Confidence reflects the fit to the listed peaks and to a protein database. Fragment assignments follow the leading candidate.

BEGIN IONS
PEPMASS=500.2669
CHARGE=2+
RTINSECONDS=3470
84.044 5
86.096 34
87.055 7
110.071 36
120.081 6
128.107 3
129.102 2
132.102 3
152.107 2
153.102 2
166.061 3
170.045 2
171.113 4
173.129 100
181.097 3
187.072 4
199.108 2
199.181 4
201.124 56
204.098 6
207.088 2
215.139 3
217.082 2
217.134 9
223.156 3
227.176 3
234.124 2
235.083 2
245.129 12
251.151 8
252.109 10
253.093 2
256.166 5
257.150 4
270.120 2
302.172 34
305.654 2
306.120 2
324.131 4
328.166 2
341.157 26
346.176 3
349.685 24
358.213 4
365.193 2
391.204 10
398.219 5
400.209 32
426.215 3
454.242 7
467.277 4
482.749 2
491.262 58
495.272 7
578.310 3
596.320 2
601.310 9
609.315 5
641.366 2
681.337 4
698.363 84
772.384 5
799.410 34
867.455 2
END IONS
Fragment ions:
| m/z | ion |
|---|---|
| 86.096 | Imm-L/I |
| 87.055 | Imm-N |
| 110.071 | Imm-H |
| 120.081 | Imm-F |
| 171.113 | int(TP-CO) |
| 173.129 | a2 |
| 181.097 | int(TP-H2O) |
| 187.072 | y2-NH3 |
| 199.108 | int(TP) |
| 201.124 | b2 |
| 204.098 | y2 |
| 215.139 | int(LT) |
| 217.134 | int(PF-CO) |
| 223.156 | int(IH-CO) |
| 245.129 | int(PF) |
| 251.151 | int(IH) |
| 252.109 | int(HN) |
| 302.172 | b3 |
| 324.131 | y3-NH3 |
| 328.166 | int(TPF-H2O) |
| 341.157 | y3 |
| 346.176 | int(TPF) |
| 349.685 | y6^2+ |
| 358.213 | int(PFI) |
| 365.193 | int(IHN) |
| 391.204 | y7-H2O^2+ |
| 398.219 | int(FIH) |
| 400.209 | y7^2+ |
| 454.242 | y4 |
| 491.262 | precursor-H2O^2+ |
| 495.272 | int(PFIH) |
| 601.310 | y5 |
| 609.315 | int(PFIHN) |
| 641.366 | b6-H2O |
| 681.337 | y6-NH3 |
| 698.363 | y6 |
| 799.410 | y7 |
Peptide: SLTPFIHNA
Certainty: 99%
Error: +0.7 ppm
Source protein: DNA ligase 4 (LIG4, P49917)
Protein's organism: Homo sapiens
Measured neutral mass: 998.519 Da
Order taken from the database: S1-L2, N8-A9

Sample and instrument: Organism of origin: Homo sapiens. Sample conditions: run type: fraction series; strain: SK-N-MC expressing HLA-A*02:01; material: cells; health: Ewing sarcoma; treatment: interferon gamma; dose: 100 IU/mL; time: 24 h; extract: HLA class I peptides (bb7.2 immunoprecipitation); fraction: 10. The spectra come from peptides that were not subjected to protease digestion. The mass spectrometer used was Orbitrap Fusion, with HCD as the fragmentation method.